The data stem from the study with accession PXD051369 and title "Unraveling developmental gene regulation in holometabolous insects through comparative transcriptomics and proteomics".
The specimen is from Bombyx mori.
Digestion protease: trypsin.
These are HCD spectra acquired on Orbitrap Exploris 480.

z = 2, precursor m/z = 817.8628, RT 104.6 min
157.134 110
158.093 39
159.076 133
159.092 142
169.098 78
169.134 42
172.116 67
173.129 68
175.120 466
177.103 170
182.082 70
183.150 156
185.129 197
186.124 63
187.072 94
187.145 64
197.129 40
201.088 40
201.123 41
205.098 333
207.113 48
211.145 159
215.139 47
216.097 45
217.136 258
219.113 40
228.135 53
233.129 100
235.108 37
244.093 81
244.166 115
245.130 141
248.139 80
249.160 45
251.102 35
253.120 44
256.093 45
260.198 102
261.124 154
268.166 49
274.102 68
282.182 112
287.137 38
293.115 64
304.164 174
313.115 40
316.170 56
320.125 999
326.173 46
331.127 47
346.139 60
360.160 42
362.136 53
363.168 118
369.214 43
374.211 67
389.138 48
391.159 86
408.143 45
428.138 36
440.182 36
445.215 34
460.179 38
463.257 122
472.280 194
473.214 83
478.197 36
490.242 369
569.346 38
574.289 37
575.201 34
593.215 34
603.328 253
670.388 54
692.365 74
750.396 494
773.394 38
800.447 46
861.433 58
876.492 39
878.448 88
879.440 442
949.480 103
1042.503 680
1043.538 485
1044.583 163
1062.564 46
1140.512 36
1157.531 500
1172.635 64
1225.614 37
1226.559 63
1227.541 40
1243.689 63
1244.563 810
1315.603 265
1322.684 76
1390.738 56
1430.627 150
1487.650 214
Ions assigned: 158.093 (y1-NH3), 159.076 (internal-AS), 159.092 (Imm-W), 175.120 (y1), 177.103 (a2), 187.072 (internal-DA), 205.098 (b2), 244.093 (internal-GDA), 256.093 (internal-DAS-H2O), 274.102 (internal-DAS), 287.137 (y2-NH3), 293.115 (internal-YE), 304.164 (y2), 320.125 (b3), 331.127 (internal-GDAS), 363.168 (a4), 391.159 (b4), 408.143 (internal-DYE), 440.182 (internal-YEF), 473.214 (y3-NH3), 478.197 (b5), 490.242 (y3), 603.328 (y4), 750.396 (y5), 861.433 (y6-H2O), 879.440 (y6), 1042.503 (y7), 1140.512 (y8-NH3), 1157.531 (y8), 1226.559 (y9-H2O), 1227.541 (y9-NH3), 1244.563 (y9), 1315.603 (y10), 1430.627 (y11), 1487.650 (y12)
Best candidate: FGDASDYEFLWER (0.99)
Elemental formula: C76H99N17O24 | Monoisotopic mass: 1633.7049 Da | Intensity explained: 60% | Bonds covered: 12 of 12 | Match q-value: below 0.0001 | Neutral mass: 1633.711 Da